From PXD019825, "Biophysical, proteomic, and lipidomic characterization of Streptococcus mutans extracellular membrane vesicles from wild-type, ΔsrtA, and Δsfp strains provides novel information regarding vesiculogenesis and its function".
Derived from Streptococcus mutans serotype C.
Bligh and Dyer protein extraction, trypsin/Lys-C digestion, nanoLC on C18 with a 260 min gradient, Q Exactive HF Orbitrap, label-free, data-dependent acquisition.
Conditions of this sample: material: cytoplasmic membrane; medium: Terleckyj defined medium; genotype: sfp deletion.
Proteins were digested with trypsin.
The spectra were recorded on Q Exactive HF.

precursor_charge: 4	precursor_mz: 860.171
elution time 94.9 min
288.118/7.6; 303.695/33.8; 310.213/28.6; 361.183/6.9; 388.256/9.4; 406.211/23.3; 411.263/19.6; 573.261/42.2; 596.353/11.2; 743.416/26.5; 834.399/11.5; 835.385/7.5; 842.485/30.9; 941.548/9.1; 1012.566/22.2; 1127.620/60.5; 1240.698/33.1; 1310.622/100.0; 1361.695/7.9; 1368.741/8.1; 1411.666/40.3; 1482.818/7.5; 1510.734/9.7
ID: ASGSENAAHSTQADSAEIDLNQIDAVVFAHGIAK (good)
Matched intensity: 37% | Bond coverage: 9 of 33 | Protein's organism: Streptococcus mutans | Neutral mass: 3436.655 Da | Residues the ladder does not order: A1-L20, D24-A25, A29-H30, G31-K34
Peak labels: 288.118 -> int SAE, 388.256 -> y4, 596.353 -> y6, 743.416 -> y7, 842.485 -> y8, 941.548 -> y9, 1127.620 -> y11, 1240.698 -> y12, 1368.741 -> y13, 1482.818 -> y14